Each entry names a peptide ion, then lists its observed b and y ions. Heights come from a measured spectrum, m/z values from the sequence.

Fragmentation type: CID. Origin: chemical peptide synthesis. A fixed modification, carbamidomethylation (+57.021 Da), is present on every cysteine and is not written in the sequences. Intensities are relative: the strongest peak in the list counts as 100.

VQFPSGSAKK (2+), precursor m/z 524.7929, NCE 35
147.113=1 <y1>
228.134=42 <b2>
275.208=1 <y2>
289.169=1 <y6^2+>
337.695=1 <y7^2+>
346.245=1 <y3>
375.203=22 <b3>
411.229=10 <y8^2+>
433.277=1 <y4>
451.740=1 <b9^2+>
472.255=1 <b4>
475.259=8 <y9^2+>
490.298=1 <y5>
559.287=1 <b5>
577.330=2 <y6>
616.309=1 <b6>
674.383=70 <y7>
703.341=1 <b7>
774.378=2 <b8>
821.452=100 <y8>
902.473=3 <b9>
949.510=1 <y9>

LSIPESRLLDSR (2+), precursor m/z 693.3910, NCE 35
201.123=1 <b2>
262.151=55 <y2>
314.207=1 <b3>
377.178=1 <y3>
380.227=1 <y6^2+>
392.222=1 <b7^2+>
411.260=1 <b4>
423.743=2 <y7^2+>
448.764=1 <b8^2+>
488.265=1 <y8^2+>
490.262=1 <y4>
536.791=2 <y9^2+>
540.303=1 <b5>
562.819=1 <b10^2+>
593.333=1 <y10^2+>
603.346=1 <y5>
606.335=1 <b11^2+>
627.335=1 <b6>
636.849=1 <y11^2+>
759.447=1 <y6>
783.436=1 <b7>
846.479=1 <y7>
896.520=1 <b8>
1009.604=1 <b9>
1072.575=1 <y9>
1124.631=100 <b10>
1185.659=1 <y10>
1211.663=1 <b11>

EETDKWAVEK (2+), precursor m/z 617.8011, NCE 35
259.092=12 <b2>
276.155=33 <y2>
360.140=2 <b3>
375.224=20 <y3>
380.721=19 <y6^2+>
395.174=1 <b6^2+>
430.693=1 <b7^2+>
438.235=6 <y7^2+>
446.261=37 <y4>
475.167=7 <b4>
480.227=9 <b8^2+>
488.759=100 <y8^2+>
544.748=26 <b9^2+>
553.280=46 <y9^2+>
603.262=4 <b5>
632.340=67 <y5>
760.435=56 <y6>
789.341=11 <b6>
860.378=12 <b7>
875.462=18 <y7>
959.447=33 <b8>
976.510=47 <y8>
1088.490=33 <b9>
1105.552=1 <y9>

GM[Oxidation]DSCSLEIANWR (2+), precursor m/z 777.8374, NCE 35
320.091=2 <b3>
361.198=20 <y2>
407.123=6 <b4>
451.248=1 <y7^2+>
475.241=54 <y3>
546.278=100 <y4>
567.154=7 <b5>
618.296=1 <y10^2+>
654.186=5 <b6>
659.362=58 <y5>
675.809=4 <y11^2+>
749.327=14 <y12^2+>
767.270=12 <b7>
788.405=52 <y6>
896.312=20 <b8>
901.489=18 <y7>
988.521=29 <y8>
1009.396=45 <b9>
1080.434=31 <b10>
1148.552=18 <y9>
1194.477=13 <b11>
1235.584=9 <y10>
1350.611=11 <y11>
1380.556=10 <b12>

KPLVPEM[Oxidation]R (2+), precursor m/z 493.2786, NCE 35
175.119=6 <y1>
226.155=25 <b2>
268.184=1 <b5^2+>
274.628=3 <y4^2+>
322.154=39 <y2>
324.163=2 <y5^2+>
332.705=2 <b6^2+>
339.239=6 <b3>
380.705=1 <y6^2+>
406.223=1 <b7^2+>
429.231=88 <y7^2+>
438.307=49 <b4>
451.197=5 <y3>
535.360=2 <b5>
548.250=100 <y4>
647.318=41 <y5>
664.403=40 <b6>
760.402=41 <y6>
811.438=6 <b7>
857.455=59 <y7>

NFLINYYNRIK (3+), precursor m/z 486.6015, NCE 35
147.113=1 <y1>
208.653=1 <y3^2+>
260.197=1 <y2>
262.119=9 <b2>
265.674=1 <y4^2+>
347.206=1 <y5^2+>
375.203=5 <b3>
416.298=1 <y3>
428.737=1 <y6^2+>
485.759=1 <y7^2+>
530.341=1 <y4>
542.301=33 <y8^2+>
598.843=100 <y9^2+>
602.330=1 <b5>
656.346=1 <b10^2+>
672.377=6 <y10^2+>
693.404=1 <y5>
765.393=1 <b6>
856.468=1 <y6>
970.510=1 <y7>
1083.595=1 <y8>
1198.600=1 <b9>

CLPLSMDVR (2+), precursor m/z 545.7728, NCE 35
175.119=1 <y1>
274.122=29 <b2>
274.187=29 <y2>
304.147=1 <y5^2+>
371.175=1 <b3>
389.214=2 <y3>
409.215=16 <y7^2+>
465.758=1 <y8^2+>
484.259=3 <b4>
520.255=3 <y4>
571.291=2 <b5>
607.287=5 <y5>
702.331=1 <b6>
720.371=1 <y6>
817.358=100 <b7>
817.424=100 <y7>
916.427=1 <b8>
930.508=1 <y8>

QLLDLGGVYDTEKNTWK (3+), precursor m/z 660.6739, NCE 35
242.150=2 <b2>
333.192=1 <y2>
355.234=2 <b3>
403.214=1 <y6^2+>
434.240=1 <y3>
470.261=2 <b4>
511.251=3 <y8^2+>
548.283=8 <y4>
583.345=3 <b5>
592.783=13 <y9^2+>
640.366=10 <b6>
642.317=22 <y10^2+>
670.828=16 <y11^2+>
676.378=3 <y5>
697.388=1 <b7>
699.338=100 <y12^2+>
716.870=2 <b13^2+>
755.880=60 <y13^2+>
796.456=2 <b8>
805.420=3 <y6>
813.394=43 <y14^2+>
824.415=3 <b15^2+>
869.936=57 <y15^2+>
906.468=3 <y7>
917.455=5 <b16^2+>
926.478=4 <y16^2+>
959.520=1 <b9>
1021.495=2 <y8>
1074.547=1 <b10>
1175.594=1 <b11>
1184.558=1 <y9>
1283.627=1 <y10>
1304.637=1 <b12>
1340.648=1 <y11>

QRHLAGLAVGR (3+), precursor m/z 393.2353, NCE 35
143.087=1 <b2^2+>
166.108=1 <y3^2+>
175.119=3 <y1>
201.627=3 <y4^2+>
211.617=5 <b3^2+>
232.140=15 <y2>
258.169=8 <y5^2+>
268.159=44 <b4^2+>
285.167=4 <b2>
286.679=3 <y6^2+>
303.677=90 <b5^2+>
322.198=7 <y7^2+>
331.209=48 <y3>
332.188=32 <b6^2+>
378.740=11 <y8^2+>
388.730=9 <b7^2+>
402.246=87 <y4>
422.226=38 <b3>
424.248=51 <b8^2+>
447.269=3 <y9^2+>
473.783=8 <b9^2+>
502.293=2 <b10^2+>
515.330=12 <y5>
525.320=5 <y10^2+>
535.310=10 <b4>
572.352=100 <y6>
606.347=6 <b5>
643.389=28 <y7>
663.369=10 <b6>
756.473=1 <y8>
776.453=2 <b7>
847.490=1 <b8>